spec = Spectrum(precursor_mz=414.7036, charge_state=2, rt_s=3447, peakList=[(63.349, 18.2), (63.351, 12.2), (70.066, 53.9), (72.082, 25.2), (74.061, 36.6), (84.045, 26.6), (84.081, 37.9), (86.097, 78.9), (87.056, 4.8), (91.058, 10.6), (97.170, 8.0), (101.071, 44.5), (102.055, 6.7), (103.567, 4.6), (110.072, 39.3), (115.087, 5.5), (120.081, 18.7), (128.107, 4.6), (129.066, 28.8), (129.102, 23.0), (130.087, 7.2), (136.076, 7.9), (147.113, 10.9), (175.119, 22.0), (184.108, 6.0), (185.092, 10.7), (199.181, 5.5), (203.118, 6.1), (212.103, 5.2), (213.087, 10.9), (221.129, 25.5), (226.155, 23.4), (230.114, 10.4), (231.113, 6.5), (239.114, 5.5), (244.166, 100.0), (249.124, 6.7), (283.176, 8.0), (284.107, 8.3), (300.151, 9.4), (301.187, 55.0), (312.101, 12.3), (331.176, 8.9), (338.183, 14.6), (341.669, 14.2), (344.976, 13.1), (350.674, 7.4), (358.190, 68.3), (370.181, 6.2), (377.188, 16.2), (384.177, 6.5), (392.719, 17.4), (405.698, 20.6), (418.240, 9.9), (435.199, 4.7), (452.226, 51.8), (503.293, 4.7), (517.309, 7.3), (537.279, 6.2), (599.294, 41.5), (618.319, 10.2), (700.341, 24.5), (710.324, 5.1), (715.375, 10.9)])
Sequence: GATFNYR
Chance of being right: 99%
Modifications: none; Error: +0.1 ppm; Matched intensity: 30%; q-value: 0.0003; Protein's organism: Drosophila melanogaster; Residues the ladder does not order: G1-A2
Marked peaks: immonium T = 74.061, immonium N = 87.056, a2 = 101.071, immonium F = 120.081, b2 = 129.066, immonium Y = 136.076, y1 = 175.119, b3-H2O = 212.103, b3 = 230.114, y4(2+) = 300.151, y2 = 338.183, y5-H2O(2+) = 341.669, y5(2+) = 350.674, parent-H2O(2+) = 405.698, y3-NH3 = 435.199, y3 = 452.226, y4 = 599.294, y5 = 700.341

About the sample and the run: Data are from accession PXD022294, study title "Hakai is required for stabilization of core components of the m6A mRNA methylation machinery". The sample comes from Drosophila melanogaster. Sample details: strain: S2R+; material: cells; genotype: control knockdown (lacZ dsRNA). Proteins were proteolysed with trypsin. Acquisition details: instrument Q Exactive Plus, fragmentation HCD.